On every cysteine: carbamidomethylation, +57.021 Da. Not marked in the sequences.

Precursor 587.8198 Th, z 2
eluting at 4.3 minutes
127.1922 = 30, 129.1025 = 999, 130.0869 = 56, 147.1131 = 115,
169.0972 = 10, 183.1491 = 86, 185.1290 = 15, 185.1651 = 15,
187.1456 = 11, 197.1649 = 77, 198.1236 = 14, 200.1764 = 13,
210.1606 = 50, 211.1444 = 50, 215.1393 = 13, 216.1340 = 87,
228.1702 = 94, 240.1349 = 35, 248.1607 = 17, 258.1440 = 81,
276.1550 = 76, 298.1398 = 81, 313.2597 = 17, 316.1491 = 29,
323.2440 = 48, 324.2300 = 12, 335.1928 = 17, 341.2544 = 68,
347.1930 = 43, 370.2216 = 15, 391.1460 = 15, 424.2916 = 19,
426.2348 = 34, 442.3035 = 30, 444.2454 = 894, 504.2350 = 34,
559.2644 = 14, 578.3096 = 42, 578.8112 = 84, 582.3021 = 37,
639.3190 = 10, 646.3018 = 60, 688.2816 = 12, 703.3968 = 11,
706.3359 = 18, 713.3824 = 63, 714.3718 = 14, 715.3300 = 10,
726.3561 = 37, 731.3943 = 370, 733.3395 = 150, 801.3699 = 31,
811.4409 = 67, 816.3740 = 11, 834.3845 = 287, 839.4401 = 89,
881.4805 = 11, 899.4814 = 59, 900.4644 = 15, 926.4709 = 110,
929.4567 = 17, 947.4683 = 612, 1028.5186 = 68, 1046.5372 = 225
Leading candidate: KVLTSSDPAEK
Match probability: 99%
PTMs: none; Formula: C50H87N13O19; Precursor mass error: +0.8 ppm; Share of listed intensity explained: 84%; Observed mass: 1173.625 Da; Specificity: one end was not made by the enzyme
Peak identities: 129.10 -> y(1)-H2O, 130.09 -> y(1)-NH3, 147.11 -> y(1), 169.10 -> int. PA, 187.15 -> int. LT-CO, 200.18 -> a(2), 210.16 -> b(2)-H2O, 211.14 -> b(2)-NH3, 215.14 -> int. LT, 228.17 -> b(2), 258.14 -> y(2)-H2O, 276.16 -> y(2), 298.14 -> int. PAE, 313.26 -> a(3), 323.24 -> b(3)-H2O, 324.23 -> b(3)-NH3, 341.25 -> b(3), 347.19 -> y(3), 391.15 -> int. TSSD, 424.29 -> b(4)-H2O, 426.23 -> y(4)-H2O, 442.30 -> b(4), 444.25 -> y(4), 578.81 -> p-H2O++, 646.30 -> y(6), 703.40 -> a(7), 713.38 -> b(7)-H2O, 714.37 -> b(7)-NH3, 715.33 -> y(7)-H2O, 731.39 -> b(7), 733.34 -> y(7), 816.37 -> y(8)-H2O, 834.38 -> y(8), 881.48 -> b(9)-H2O, 899.48 -> b(9), 929.46 -> y(9)-H2O, 947.47 -> y(9), 1028.52 -> b(10), 1046.54 -> y(10)

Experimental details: Proteins were subjected to digestion with trypsin. Method used for fragmentation: HCD.